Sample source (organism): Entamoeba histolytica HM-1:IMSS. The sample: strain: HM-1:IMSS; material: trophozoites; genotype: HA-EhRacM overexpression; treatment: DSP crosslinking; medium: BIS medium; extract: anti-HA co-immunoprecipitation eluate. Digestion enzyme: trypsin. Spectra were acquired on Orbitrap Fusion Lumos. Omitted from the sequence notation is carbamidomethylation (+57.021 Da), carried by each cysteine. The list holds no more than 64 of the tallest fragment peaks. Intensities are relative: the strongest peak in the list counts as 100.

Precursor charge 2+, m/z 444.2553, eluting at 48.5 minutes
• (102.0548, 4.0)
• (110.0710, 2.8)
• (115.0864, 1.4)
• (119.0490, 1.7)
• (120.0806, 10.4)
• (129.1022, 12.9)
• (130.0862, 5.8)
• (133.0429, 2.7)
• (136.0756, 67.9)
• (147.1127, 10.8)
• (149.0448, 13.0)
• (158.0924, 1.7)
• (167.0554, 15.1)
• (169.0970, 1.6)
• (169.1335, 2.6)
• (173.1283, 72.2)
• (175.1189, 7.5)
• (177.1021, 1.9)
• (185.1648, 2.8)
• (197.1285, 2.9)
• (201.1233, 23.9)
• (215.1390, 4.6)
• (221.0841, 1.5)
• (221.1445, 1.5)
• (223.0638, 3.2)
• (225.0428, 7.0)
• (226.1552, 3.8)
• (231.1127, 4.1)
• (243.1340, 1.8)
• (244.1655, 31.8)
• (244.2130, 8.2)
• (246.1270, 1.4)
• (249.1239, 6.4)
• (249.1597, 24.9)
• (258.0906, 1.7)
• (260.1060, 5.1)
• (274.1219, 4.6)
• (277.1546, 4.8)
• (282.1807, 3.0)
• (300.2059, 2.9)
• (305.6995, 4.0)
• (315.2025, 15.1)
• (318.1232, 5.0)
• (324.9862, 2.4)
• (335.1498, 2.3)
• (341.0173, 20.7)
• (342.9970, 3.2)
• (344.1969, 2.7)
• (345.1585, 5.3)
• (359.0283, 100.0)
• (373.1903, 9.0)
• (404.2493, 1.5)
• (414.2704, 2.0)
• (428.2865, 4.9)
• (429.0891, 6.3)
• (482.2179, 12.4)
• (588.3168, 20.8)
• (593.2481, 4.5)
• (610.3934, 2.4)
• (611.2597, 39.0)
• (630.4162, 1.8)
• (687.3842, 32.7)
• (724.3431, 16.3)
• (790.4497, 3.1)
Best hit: SLVCLAPK
Estimated confidence: confident
PTMs: only the fixed ones
Elemental formula: C39H70N10O11S
Precursor error: +1.6 ppm
Matched intensity: 37%
Cleavages seen: 6 of 7
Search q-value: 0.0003
Source protein: HEAT repeat domain containing protein (EHI_069480, C4LWN6)
Protein's organism: Entamoeba histolytica
Observed mass: 886.496 Da
Explained peaks: 129.1022 = y1-H2O, 130.0862 = y1-NH3, 133.0429 = immonium C(cam), 147.1127 = y1, 173.1283 = a2, 201.1233 = b2, 226.1552 = y2-H2O, 244.1655 = y2, 282.1807 = b3-H2O, 315.2025 = y3, 344.1969 = y6²⁺, 345.1585 = int(CLA), 373.1903 = int(LVC), 428.2865 = y4, 588.3168 = y5, 687.3842 = y6